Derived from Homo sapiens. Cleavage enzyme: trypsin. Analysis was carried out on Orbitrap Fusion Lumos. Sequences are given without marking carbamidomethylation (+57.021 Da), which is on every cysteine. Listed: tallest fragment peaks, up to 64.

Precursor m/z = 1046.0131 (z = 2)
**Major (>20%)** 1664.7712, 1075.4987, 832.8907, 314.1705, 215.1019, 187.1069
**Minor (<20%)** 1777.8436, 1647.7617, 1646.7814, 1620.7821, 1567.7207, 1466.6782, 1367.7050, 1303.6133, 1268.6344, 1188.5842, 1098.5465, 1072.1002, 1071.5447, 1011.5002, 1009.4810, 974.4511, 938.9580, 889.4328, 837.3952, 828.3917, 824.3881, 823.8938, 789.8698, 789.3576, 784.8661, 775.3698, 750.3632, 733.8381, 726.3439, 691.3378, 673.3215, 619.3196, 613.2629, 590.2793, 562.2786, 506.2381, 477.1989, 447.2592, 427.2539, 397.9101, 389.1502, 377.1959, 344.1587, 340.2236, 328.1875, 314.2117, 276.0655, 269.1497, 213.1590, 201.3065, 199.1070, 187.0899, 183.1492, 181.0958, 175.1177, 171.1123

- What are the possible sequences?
  DVVLPTYDITHSMLEAMR [99%]

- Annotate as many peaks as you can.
  171.1123: int(PT-CO)
175.1177: y1
181.0958: int(PT-H2O)
187.1069: a2
199.1070: int(PT)
213.1590: int(VL)
215.1019: b2
314.1705: b3
377.1959: y3
427.2539: b4
477.1989: int(PTYD)
506.2381: y4
590.2793: int(PTYDI)
619.3196: y5
733.8381: y12++
750.3632: y6
832.8907: y14++
837.3952: y7
889.4328: y15++
938.9580: y16++
974.4511: y8
1075.4987: y9
1188.5842: y10
1303.6133: y11
1466.6782: y12
1567.7207: y13
1664.7712: y14
1777.8436: y15

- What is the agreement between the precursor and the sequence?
  The computed m/z is 1046.0161; the error is therefore -2.9 ppm.

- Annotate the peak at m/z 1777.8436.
  Assignment for m/z 1777.8436: y15, i.e. the last 15 residues (LPTYDITHSMLEAMR), charge 1+.

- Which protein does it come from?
  Protein O-glucosyltransferase 3 (POGLUT3, Q7Z4H8), residues 270 to 287.

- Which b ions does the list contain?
  b2, b3 and b4.